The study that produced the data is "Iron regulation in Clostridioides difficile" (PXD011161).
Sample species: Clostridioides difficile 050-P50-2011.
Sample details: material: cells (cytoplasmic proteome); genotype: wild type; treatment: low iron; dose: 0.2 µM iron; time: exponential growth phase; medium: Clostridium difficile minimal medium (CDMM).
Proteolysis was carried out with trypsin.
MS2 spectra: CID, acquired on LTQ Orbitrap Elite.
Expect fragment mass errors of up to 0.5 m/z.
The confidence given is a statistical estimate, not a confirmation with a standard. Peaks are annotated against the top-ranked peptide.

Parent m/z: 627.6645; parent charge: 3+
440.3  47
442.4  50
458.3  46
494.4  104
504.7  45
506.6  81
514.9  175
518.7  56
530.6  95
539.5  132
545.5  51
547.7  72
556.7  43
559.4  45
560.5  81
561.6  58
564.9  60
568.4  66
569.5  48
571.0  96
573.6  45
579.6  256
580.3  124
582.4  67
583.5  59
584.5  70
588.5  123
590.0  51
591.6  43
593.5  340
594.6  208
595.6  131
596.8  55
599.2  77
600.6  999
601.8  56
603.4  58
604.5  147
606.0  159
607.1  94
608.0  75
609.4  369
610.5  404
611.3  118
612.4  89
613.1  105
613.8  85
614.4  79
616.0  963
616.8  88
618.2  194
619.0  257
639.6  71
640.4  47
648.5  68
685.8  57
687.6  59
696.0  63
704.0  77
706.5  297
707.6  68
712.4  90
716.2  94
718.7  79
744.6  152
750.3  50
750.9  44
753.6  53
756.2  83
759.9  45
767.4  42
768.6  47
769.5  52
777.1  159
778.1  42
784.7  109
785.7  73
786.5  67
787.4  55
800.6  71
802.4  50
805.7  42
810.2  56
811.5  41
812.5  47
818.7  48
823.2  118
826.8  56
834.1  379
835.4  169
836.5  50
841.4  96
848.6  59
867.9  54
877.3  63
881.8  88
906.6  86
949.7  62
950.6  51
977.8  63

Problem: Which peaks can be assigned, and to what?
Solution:
y_4 494.4
y_5 593.5
y_6 706.5
y_7 835.4
y_9++ 539.5
y_10++ 613.1
y_12++ 712.4
y_13++ 777.1
b_4 458.3
b_10++ 588.5
y_6 isotope 707.6
y_7 isotope 836.5

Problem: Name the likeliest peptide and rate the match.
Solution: QSLEQAM[+15.9949]KNEIVFTVK 99%

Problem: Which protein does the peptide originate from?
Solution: DUF4132 domain-containing protein (KRQ00_003468, A0A9P3WVS3), residues 1352 to 1367 (shared; other genes: 6).

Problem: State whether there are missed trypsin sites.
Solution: 1 missed: after K8.

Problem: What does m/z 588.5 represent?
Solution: m/z 588.5 represents b_10++, namely the first 10 residues (QSLEQAMKNE), charge 2+.

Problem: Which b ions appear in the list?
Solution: b4 and b10.